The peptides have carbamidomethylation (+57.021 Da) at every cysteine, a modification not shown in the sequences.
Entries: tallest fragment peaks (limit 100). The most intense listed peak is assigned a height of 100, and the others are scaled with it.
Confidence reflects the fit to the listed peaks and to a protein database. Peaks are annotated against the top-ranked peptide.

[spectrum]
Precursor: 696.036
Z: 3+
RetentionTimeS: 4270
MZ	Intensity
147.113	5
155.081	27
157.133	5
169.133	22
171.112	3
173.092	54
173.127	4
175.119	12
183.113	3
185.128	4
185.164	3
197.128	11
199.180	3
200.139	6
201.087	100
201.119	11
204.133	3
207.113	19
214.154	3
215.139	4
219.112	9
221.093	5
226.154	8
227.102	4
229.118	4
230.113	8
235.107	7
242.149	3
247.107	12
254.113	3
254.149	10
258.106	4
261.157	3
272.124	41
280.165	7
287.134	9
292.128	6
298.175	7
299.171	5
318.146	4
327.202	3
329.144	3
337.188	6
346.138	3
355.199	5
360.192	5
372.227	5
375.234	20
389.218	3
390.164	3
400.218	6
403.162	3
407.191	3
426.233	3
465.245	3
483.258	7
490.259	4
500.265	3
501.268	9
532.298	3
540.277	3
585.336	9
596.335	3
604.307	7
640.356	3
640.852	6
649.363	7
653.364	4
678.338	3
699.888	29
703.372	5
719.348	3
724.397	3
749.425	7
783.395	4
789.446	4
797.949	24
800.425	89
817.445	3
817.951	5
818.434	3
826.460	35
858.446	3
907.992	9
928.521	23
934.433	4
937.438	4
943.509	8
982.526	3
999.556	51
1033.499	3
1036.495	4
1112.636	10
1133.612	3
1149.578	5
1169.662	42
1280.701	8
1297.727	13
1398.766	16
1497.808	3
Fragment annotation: 175.119 (y1) | 375.234 (y3) | 490.259 (y4) | 604.307 (y5) | 703.372 (y6) | 800.425 (y7) | 928.521 (y8) | 999.556 (y9) | 1112.636 (y10) | 1169.662 (y11) | 585.336 (y11 2+) | 1297.727 (y12) | 649.363 (y12 2+) | 1398.766 (y13) | 699.888 (y13 2+) | 749.425 (y14 2+) | 797.949 (y15 2+) | 826.460 (y16 2+) | 907.992 (y17 2+) | 943.509 (y18 2+) | 201.087 (b2) | 272.124 (b3) | 783.395 (y7-NH3) | 982.526 (y9-NH3) | 1280.701 (y12-NH3) | 640.356 (y12-H2O 2+) | 640.852 (y12-NH3 2+) | 817.951 (y16-NH3 2+) | 254.113 (b3-H2O) | 173.092 (a2) | 155.081 (int GP) | 157.133 (int IA-CO) | 169.133 (int PV-CO) | 171.112 (int GI) | 185.128 (int IA) | 197.128 (int PV) | 200.139 (int AK) | 207.113 (int AY-CO) | 221.093 (int YG) | 226.154 (int KP) | 229.118 (int DL) | 230.113 (int TQ) | 235.107 (int AY) | 242.149 (int GIA) | 254.149 (int GPV) | 280.165 (int PVT-H2O) | 287.134 (int TQG) | 292.128 (int AYG) | 298.175 (int PVT) | 299.171 (int QGI) | 318.146 (int YGP) | 329.144 (int VND) | 355.199 (int GPVT) | 400.218 (int TQGI) | 426.233 (int PVTQ) | 483.258 (int PVTQG) | 596.335 (int PVTQGI)
Possible sequences:
- AEAYGPVTQGIAKPVNDLSR [near certain, 99%]
PTMs: none
Monoisotopic mass: 2085.0855 Da
Bonds covered: 17 of 19
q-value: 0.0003
Measured neutral mass: 2085.086 Da

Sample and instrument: Conditions of this sample: organism: human gut metagenome; material: feces. The peptides result from digestion with trypsin. MS/MS acquired on Q Exactive HF.